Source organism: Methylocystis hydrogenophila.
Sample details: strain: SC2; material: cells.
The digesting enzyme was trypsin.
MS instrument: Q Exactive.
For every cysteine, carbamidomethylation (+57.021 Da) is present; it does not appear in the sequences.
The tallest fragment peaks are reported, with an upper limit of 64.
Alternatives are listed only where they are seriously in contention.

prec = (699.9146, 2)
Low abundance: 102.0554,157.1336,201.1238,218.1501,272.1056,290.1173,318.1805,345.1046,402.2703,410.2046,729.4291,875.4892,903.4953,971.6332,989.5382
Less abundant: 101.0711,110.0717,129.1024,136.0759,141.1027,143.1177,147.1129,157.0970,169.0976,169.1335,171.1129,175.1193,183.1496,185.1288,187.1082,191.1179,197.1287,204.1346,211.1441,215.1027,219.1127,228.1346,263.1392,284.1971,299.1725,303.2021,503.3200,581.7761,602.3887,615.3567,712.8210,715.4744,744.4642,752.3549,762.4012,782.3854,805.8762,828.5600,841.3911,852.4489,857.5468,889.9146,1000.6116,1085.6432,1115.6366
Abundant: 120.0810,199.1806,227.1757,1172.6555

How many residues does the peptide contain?
It contains 14 residues.

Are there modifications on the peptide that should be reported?
No, none to report.

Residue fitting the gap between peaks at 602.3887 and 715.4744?
The observed gap, 113.0857, agrees with the residue mass of leucine or isoleucine (L/I), 113.0841.

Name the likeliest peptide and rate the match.
LLGDGDLLVTVVGK
ID confidence: 0.99

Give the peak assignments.
a2 at 199.1806 | y12 at 1172.6555 | b2 at 227.1757 | y5 at 503.3200 | y2 at 204.1346 | y6 at 602.3887 | y7 at 715.4744 | y1-H2O at 129.1024 | y3 at 303.2021 | y1 at 147.1129 | y8 at 828.5600 | y11 at 1115.6366 | y2-NH3 at 187.1082 | b3 at 284.1971 | y10 at 1000.6116 | y4 at 402.2703 | int. GDGD at 345.1046